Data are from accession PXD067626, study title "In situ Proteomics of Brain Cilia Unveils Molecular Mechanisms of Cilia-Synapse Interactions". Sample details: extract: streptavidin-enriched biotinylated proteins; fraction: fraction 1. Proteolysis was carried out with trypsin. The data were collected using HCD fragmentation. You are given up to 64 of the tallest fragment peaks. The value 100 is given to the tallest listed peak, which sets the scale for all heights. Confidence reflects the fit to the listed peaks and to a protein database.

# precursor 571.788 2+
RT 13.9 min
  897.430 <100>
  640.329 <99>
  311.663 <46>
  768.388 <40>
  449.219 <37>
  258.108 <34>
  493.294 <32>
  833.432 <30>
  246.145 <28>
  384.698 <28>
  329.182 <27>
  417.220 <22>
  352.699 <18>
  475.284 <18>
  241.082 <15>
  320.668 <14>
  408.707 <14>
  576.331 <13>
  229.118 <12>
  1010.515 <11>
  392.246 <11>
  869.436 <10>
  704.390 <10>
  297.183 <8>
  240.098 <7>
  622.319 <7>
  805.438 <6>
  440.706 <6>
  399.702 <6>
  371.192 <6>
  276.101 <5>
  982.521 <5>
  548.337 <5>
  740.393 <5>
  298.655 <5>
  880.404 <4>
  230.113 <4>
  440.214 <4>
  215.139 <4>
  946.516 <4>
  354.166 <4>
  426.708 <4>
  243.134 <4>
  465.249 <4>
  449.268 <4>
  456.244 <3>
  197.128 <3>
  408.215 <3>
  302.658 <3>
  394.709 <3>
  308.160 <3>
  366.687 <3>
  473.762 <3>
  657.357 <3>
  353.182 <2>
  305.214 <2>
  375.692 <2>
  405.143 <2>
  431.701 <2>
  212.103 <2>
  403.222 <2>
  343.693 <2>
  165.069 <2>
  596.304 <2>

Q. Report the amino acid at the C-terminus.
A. The residue is asparagine (N).

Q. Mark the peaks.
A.
ion	m/z
y2	246.145
b1	392.246
b2	493.294
b3	640.329
b4	768.388
b5	897.430
b6	1010.515
y2-NH3	229.118
b2-H2O	475.284
b3-CH4SO	576.331
b3-H2O	622.319
b4-CH4SO	704.390
b5-CH4SO	833.432
b5-NH3	880.404
b6-CH4SO	946.516
a4	740.393
a5	869.436
a6	982.521
internal EL-CO	215.139
internal QE-CO	230.113
internal QE-H2O	240.098
internal EL	243.134
internal QE	258.108
internal M(+15.99)Q	276.101
internal QEL-H2O	353.182
internal QEL	371.192
internal M(+15.99)QE	405.143
cleaved tag	305.214

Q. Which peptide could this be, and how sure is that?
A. (+304.21)-STM(+15.99)QELN
Match probability: 0.99

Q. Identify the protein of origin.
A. Keratin, type I cytoskeletal 9 (KRT9, P35527, Homo sapiens), residues 155 to 161.

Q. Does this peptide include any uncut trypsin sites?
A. None.

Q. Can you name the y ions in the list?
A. y2.